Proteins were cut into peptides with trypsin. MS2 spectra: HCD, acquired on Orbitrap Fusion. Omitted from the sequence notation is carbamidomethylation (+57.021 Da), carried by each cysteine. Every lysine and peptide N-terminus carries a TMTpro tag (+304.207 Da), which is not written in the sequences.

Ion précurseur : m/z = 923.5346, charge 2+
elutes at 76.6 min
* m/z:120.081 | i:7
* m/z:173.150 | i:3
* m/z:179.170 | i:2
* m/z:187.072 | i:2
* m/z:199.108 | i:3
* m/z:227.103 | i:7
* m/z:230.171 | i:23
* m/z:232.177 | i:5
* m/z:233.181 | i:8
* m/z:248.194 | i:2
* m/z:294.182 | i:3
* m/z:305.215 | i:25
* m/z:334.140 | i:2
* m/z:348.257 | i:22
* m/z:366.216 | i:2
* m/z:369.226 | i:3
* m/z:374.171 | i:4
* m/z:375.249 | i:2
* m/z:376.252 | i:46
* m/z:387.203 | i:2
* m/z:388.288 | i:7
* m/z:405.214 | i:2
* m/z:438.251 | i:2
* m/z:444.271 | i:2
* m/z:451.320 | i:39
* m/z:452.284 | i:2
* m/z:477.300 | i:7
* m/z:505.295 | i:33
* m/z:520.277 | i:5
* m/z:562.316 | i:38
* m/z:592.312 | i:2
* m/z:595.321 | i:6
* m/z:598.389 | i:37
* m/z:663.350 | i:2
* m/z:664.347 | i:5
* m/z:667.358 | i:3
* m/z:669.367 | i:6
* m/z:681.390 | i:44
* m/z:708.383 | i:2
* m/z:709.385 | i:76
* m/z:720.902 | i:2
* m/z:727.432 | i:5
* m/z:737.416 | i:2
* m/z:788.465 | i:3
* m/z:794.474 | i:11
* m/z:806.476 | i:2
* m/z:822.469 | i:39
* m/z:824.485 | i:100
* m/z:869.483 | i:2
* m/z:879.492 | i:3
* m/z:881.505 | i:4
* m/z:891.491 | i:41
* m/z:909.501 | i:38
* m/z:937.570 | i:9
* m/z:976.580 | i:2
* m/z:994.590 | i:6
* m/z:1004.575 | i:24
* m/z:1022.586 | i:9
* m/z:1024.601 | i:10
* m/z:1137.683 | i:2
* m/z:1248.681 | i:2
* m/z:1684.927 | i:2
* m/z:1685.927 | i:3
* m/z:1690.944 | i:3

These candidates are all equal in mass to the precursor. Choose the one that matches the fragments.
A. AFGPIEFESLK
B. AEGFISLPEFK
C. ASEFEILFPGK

Answer B: AEGFISLPEFK. b and y ions with a match: 2 for A, 15 for B and 2 for C.

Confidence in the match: 0.99
Annotation: 824.485 y4, 709.385 b4, 376.252 b1, 681.390 a4, 891.491 b6-H2O, 822.469 b5, 451.320 y1, 909.501 b6, 562.316 b3, 598.389 y2, 505.295 b2, 305.215 whole tag, 1004.575 b7-H2O, 348.257 a1, 794.474 a5, 1024.601 y6, 937.570 y5, 1022.586 b7, 227.103 internal-PE, 477.300 a2, 120.081 immonium F, 994.590 a7, 727.432 y3, 374.171 internal-PEF, 881.505 a6, 199.108 internal-PE-CO, 334.140 internal-EGF, 806.476 y4-H2O, 1137.683 y7, 405.214 internal-GFIS, 1248.681 b9, 187.072 internal-EG